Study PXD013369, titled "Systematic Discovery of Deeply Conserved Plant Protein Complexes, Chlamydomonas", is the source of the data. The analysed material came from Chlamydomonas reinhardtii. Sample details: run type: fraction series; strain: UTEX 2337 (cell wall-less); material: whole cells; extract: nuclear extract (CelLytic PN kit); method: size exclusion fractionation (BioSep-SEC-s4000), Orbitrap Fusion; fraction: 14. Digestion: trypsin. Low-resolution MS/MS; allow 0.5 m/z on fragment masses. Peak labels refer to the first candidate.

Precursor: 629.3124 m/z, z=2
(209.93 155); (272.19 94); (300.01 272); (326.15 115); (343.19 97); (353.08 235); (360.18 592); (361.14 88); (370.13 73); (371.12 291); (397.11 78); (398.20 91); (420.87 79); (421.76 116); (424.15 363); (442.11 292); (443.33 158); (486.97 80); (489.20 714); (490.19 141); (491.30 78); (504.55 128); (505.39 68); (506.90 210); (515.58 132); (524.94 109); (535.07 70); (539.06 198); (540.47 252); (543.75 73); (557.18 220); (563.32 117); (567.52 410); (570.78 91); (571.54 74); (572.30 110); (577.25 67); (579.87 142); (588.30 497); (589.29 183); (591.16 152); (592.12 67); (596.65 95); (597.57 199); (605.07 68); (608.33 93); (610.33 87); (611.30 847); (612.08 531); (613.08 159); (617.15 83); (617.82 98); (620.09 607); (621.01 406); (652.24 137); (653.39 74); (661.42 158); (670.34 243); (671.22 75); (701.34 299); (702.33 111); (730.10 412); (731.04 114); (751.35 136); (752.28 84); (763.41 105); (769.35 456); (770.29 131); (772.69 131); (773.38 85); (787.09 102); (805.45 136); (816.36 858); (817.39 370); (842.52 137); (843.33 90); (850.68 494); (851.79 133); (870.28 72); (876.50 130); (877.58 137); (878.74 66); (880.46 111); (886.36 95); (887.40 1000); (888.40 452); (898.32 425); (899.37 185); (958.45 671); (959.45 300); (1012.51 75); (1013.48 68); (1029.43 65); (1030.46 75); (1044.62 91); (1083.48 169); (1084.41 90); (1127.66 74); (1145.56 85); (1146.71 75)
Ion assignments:
m/z 360.18: y3
m/z 489.20: y4
m/z 588.30: y5
m/z 701.34: y6
m/z 816.36: y7
m/z 887.40: y8
m/z 958.45: y9
m/z 1029.43: y10
m/z 543.75: y11^2
m/z 572.30: y12^2
m/z 300.01: b5
m/z 371.12: b6
m/z 442.11: b7
m/z 557.18: b8
m/z 670.34: b9
m/z 769.35: b10
m/z 898.32: b11
m/z 1083.48: b13
m/z 1012.51: y10-17
m/z 353.08: b6-18
m/z 424.15: b7-18
m/z 652.24: b9-18
m/z 751.35: b10-18
m/z 880.46: b11-18
m/z 343.19: a6 or y3-17
m/z 620.09: p-18^2
m/z 361.14: y3 isotope
m/z 490.19: y4 isotope
m/z 589.29: y5 isotope
m/z 653.39: b9-18 isotope
m/z 671.22: b9 isotope
m/z 702.33: y6 isotope
m/z 752.28: b10-18 isotope
m/z 770.29: b10 isotope
m/z 817.39: y7 isotope
m/z 888.40: y8 isotope
m/z 899.37: b11 isotope
m/z 959.45: y9 isotope
m/z 1084.41: b13 isotope
Proposed peptide: GGGGAAADLVEGQR [99%]
Mods: none; Formula: C50H84N18O20; Calculated mass: 1256.6109 Da; Backbone bonds with an ion: 11 of 13; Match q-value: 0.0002; Source protein: NUA/TPR/MLP1-2-like domain-containing protein (CHLRE_11g468356v5, A0A2K3D847); Observed mass: 1256.610 Da